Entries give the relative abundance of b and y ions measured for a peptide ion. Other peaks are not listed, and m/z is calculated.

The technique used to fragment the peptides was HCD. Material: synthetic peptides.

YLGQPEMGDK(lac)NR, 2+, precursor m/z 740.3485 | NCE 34
mz 175.119 intens 8 y_1
mz 277.155 intens 26 b_2
mz 289.162 intens 1 y_2
mz 334.176 intens 6 b_3
mz 462.235 intens 3 b_4
mz 489.278 intens 10 y_3
mz 509.735 intens 14 y_8²⁺
mz 604.305 intens 2 y_4
mz 661.326 intens 12 y_5
mz 688.330 intens 1 b_6
mz 792.367 intens 15 y_6
mz 921.409 intens 7 y_7
mz 1018.462 intens 100 y_8
mz 1146.521 intens 1 y_9
mz 1203.542 intens 20 y_10

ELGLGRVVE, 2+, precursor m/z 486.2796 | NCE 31
mz 148.060 intens 17 y_1
mz 243.134 intens 7 b_2
mz 247.129 intens 6 y_2
mz 300.155 intens 4 b_3
mz 336.706 intens 2 y_6²⁺
mz 502.298 intens 3 y_4
mz 559.320 intens 69 y_5
mz 626.362 intens 2 b_6
mz 672.404 intens 11 y_6
mz 725.430 intens 3 b_7
mz 729.425 intens 100 y_7
mz 824.499 intens 3 b_8
mz 842.509 intens 3 y_8

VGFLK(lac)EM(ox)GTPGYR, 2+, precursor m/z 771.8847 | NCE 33
mz 157.097 intens 6 b_2
mz 175.119 intens 25 y_1
mz 304.166 intens 52 b_3
mz 338.182 intens 3 y_2
mz 395.204 intens 7 y_3
mz 417.250 intens 7 b_4
mz 492.257 intens 100 y_4
mz 563.763 intens 8 y_9²⁺
mz 593.304 intens 9 y_5
mz 617.366 intens 6 b_5
mz 620.306 intens 2 y_10²⁺
mz 650.326 intens 38 y_6
mz 693.840 intens 2 y_11²⁺
mz 746.408 intens 3 b_6
mz 797.361 intens 36 y_7
mz 893.444 intens 1 b_7
mz 926.404 intens 68 y_8
mz 1051.513 intens 2 b_9
mz 1126.520 intens 53 y_9
mz 1239.604 intens 16 y_10
mz 1386.672 intens 2 y_11
mz 1443.694 intens 3 y_12

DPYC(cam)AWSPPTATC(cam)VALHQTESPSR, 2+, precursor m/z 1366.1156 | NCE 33
mz 175.119 intens 18 y_1
mz 213.087 intens 10 b_2
mz 376.150 intens 19 b_3
mz 446.236 intens 28 y_4
mz 536.181 intens 27 b_4
mz 575.278 intens 8 y_5
mz 607.218 intens 54 b_5
mz 676.326 intens 20 y_6
mz 793.297 intens 29 b_6
mz 804.385 intens 20 y_7
mz 880.329 intens 34 b_7
mz 926.455 intens 100 y_17²⁺
mz 941.444 intens 39 y_8
mz 969.971 intens 12 y_18²⁺
mz 1054.528 intens 17 y_9
mz 1125.565 intens 20 y_10
mz 1224.633 intens 12 y_11
mz 1384.664 intens 9 y_12
mz 1485.711 intens 21 y_13
mz 1754.849 intens 20 y_16
mz 1851.902 intens 77 y_17
mz 1938.934 intens 23 y_18

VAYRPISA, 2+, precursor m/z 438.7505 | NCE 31
mz 177.087 intens 41 y_2
mz 294.169 intens 4 b_5²⁺
mz 490.277 intens 100 b_4
mz 587.330 intens 6 b_5
mz 700.414 intens 28 b_6
mz 787.446 intens 2 b_7

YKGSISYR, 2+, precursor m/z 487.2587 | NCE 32
mz 175.119 intens 10 y_1
mz 292.166 intens 6 b_2
mz 405.727 intens 19 y_7²⁺
mz 425.214 intens 5 y_3
mz 538.298 intens 4 y_4
mz 625.330 intens 9 y_5
mz 682.352 intens 100 y_6
mz 810.447 intens 6 y_7

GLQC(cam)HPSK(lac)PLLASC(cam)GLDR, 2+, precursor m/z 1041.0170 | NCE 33
mz 171.113 intens 24 b_2
mz 175.119 intens 100 y_1
mz 290.146 intens 13 y_2
mz 299.171 intens 60 b_3
mz 460.251 intens 14 y_4

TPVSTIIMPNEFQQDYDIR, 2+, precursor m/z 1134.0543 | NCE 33
mz 175.119 intens 30 y_1
mz 199.108 intens 15 b_2
mz 288.203 intens 55 y_2
mz 298.176 intens 15 b_3
mz 385.208 intens 15 b_4
mz 486.256 intens 11 b_5
mz 566.293 intens 17 y_4
mz 599.340 intens 18 b_6
mz 937.437 intens 9 y_7
mz 1084.506 intens 11 y_8
mz 1327.591 intens 9 y_10
mz 1424.644 intens 100 y_11
mz 1555.685 intens 53 y_12
mz 1668.769 intens 41 y_13
mz 1781.853 intens 15 y_14

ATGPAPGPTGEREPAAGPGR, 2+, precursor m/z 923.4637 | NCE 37
mz 175.119 intens 31 y_1
mz 230.114 intens 6 b_3
mz 327.166 intens 18 b_4
mz 329.193 intens 15 y_3
mz 386.215 intens 26 y_4
mz 398.203 intens 15 b_5
mz 457.252 intens 13 y_5
mz 548.778 intens 9 y_11²⁺
mz 625.342 intens 100 y_7
mz 647.829 intens 15 y_13²⁺
mz 695.341 intens 14 b_15²⁺
mz 724.866 intens 60 y_15²⁺
mz 754.384 intens 27 y_8
mz 808.911 intens 16 y_17²⁺
mz 837.421 intens 30 y_18²⁺
mz 887.945 intens 12 y_19²⁺
mz 910.485 intens 11 y_9
mz 1092.543 intens 11 b_12
mz 1221.586 intens 35 b_13
mz 1389.676 intens 14 b_15
mz 1448.724 intens 8 y_15
mz 1460.713 intens 8 b_16
mz 1517.734 intens 10 b_17
mz 1671.808 intens 7 b_19

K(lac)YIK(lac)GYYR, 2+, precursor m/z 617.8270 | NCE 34
mz 175.119 intens 25 y_1
mz 338.182 intens 6 y_2
mz 364.187 intens 34 b_2
mz 436.237 intens 4 y_6²⁺
mz 477.271 intens 17 b_3
mz 501.246 intens 4 y_3
mz 558.267 intens 56 y_4
mz 758.383 intens 74 y_5
mz 871.467 intens 100 y_6
mz 1034.531 intens 48 y_7

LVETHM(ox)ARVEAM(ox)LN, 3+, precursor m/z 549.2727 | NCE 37
mz 133.061 intens 100 y_1
mz 213.160 intens 34 b_2
mz 246.145 intens 16 y_2
mz 342.202 intens 7 b_3
mz 424.718 intens 2 y_7²⁺
mz 443.250 intens 3 b_4
mz 477.745 intens 10 b_8²⁺
mz 527.279 intens 9 b_9²⁺
mz 580.309 intens 7 b_5
mz 591.800 intens 55 b_10²⁺
mz 627.319 intens 86 b_11²⁺
mz 692.328 intens 2 y_6
mz 700.837 intens 23 b_12²⁺
mz 727.344 intens 4 b_6
mz 757.379 intens 6 b_13²⁺
mz 848.429 intens 2 y_7
mz 1182.594 intens 2 b_10
mz 1253.631 intens 2 b_11

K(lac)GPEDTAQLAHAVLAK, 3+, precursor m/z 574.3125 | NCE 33
mz 147.113 intens 71 y_1
mz 218.150 intens 59 y_2
mz 258.145 intens 75 b_2
mz 319.703 intens 37 y_6²⁺
mz 331.234 intens 41 y_3
mz 350.661 intens 3 b_6²⁺
mz 355.198 intens 9 b_3
mz 355.221 intens 16 y_7²⁺
mz 386.180 intens 25 b_7²⁺
mz 411.763 intens 13 y_8²⁺
mz 430.302 intens 28 y_4
mz 450.209 intens 5 b_8²⁺
mz 475.793 intens 8 y_9²⁺
mz 484.240 intens 21 b_4
mz 501.340 intens 51 y_5
mz 506.751 intens 4 b_9²⁺
mz 511.311 intens 12 y_10²⁺
mz 561.835 intens 17 y_11²⁺
mz 599.267 intens 27 b_5
mz 610.799 intens 18 b_11²⁺
mz 619.349 intens 39 y_12²⁺
mz 638.398 intens 90 y_6
mz 646.318 intens 43 b_12²⁺
mz 683.870 intens 26 y_13²⁺
mz 695.852 intens 16 b_13²⁺
mz 700.315 intens 23 b_6
mz 709.436 intens 99 y_7
mz 732.396 intens 100 y_14²⁺
mz 752.394 intens 18 b_14²⁺
mz 760.907 intens 58 y_15²⁺
mz 771.352 intens 23 b_7
mz 822.520 intens 75 y_8
mz 899.411 intens 29 b_8
mz 950.578 intens 39 y_9
mz 1012.495 intens 5 b_9
mz 1021.615 intens 39 y_10
mz 1083.532 intens 9 b_10
mz 1122.663 intens 19 y_11
mz 1237.690 intens 29 y_12
mz 1366.733 intens 11 y_13

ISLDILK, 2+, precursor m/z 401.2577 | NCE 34
mz 147.113 intens 35 y_1
mz 201.123 intens 13 b_2
mz 260.197 intens 25 y_2
mz 314.207 intens 21 b_3
mz 373.281 intens 8 y_3
mz 429.234 intens 100 b_4
mz 488.308 intens 21 y_4
mz 542.318 intens 7 b_5
mz 688.424 intens 35 y_6

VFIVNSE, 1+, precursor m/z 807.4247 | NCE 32
mz 235.092 intens 11 y_2
mz 247.144 intens 100 b_2
mz 349.135 intens 6 y_3
mz 360.228 intens 52 b_3
mz 448.204 intens 3 y_4
mz 459.297 intens 3 b_4